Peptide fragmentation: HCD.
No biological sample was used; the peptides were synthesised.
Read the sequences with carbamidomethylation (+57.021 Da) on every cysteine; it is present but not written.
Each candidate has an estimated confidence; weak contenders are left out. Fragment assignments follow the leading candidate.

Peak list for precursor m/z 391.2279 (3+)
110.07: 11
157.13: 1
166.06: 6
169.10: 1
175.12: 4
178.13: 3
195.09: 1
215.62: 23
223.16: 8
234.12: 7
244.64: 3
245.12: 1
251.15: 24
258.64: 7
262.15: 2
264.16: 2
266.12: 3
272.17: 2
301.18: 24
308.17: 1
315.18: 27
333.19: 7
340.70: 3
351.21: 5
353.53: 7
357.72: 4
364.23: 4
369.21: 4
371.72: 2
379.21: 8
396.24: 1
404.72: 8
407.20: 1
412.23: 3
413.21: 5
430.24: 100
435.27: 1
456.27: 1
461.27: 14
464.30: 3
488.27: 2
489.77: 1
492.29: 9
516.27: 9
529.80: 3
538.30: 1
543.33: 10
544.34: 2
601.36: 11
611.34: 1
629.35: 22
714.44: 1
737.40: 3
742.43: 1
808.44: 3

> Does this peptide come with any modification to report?
No, there is none to report.

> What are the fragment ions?
430.24 is y4, 315.18 is b6^2, 251.15 is b2, 215.62 is y4^2, 629.35 is b6, 461.27 is y9^2, 110.07 is imm(H), 601.36 is a6, 543.33 is y5, 492.29 is b5, 404.72 is y8^2, 379.21 is int(HIAG), 223.16 is a2, 353.53 is y10^3, 333.19 is y3, 413.21 is y4-NH3, 364.23 is b3, 369.21 is y7^2, 175.12 is y1, 464.30 is a5, 266.12 is int(AGH), 808.44 is y8, 340.70 is y6^2, 412.23 is y4-H2O, 737.40 is y7, 529.80 is y10^2, 371.72 is b7^2, 262.15 is y2, 272.17 is y5^2, 308.17 is int(GHL), 195.09 is int(GH), 169.10 is int(PA), 611.34 is b6-H2O, 245.12 is y2-NH3, 435.27 is b4

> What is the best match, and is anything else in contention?
LHIAGHLPASR
Confidence: almost certain, 99%